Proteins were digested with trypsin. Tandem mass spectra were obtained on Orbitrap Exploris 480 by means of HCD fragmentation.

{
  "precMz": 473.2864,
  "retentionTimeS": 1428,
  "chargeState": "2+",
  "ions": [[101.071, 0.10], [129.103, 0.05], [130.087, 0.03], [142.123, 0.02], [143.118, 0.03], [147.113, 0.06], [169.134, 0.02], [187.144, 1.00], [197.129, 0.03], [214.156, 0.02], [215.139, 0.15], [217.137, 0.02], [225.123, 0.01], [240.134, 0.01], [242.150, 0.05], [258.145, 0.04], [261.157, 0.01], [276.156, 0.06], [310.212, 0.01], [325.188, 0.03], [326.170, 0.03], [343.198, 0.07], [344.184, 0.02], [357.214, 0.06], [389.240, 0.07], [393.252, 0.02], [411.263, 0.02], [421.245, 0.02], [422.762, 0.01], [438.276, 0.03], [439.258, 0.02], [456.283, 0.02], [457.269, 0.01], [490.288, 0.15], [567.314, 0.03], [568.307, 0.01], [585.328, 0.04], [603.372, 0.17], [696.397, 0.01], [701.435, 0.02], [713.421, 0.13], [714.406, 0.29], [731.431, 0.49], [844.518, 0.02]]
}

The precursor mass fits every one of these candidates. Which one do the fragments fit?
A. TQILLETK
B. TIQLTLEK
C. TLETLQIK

The answer is B. Matches (b and y ions) = 7 for A, 11 for B and 6 for C.

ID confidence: 99%
Peak assignments: 101.071 is Q immonium; 129.103 is y1-H2O; 130.087 is y1-NH3; 147.113 is y1; 187.144 is a2; 197.129 is b2-H2O; 214.156 is int(IQ-CO); 215.139 is b2; 242.150 is int(IQ); 258.145 is y2-H2O; 276.156 is y2; 325.188 is b3-H2O; 326.170 is b3-NH3; 343.198 is b3; 344.184 is int(TLE); 357.214 is y6-H2O++; 389.240 is y3; 422.762 is y7++; 438.276 is b4-H2O; 439.258 is b4-NH3; 456.283 is b4; 457.269 is int(LTLE); 490.288 is y4; 603.372 is y5; 713.421 is y6-H2O; 714.406 is y6-NH3; 731.431 is y6; 844.518 is y7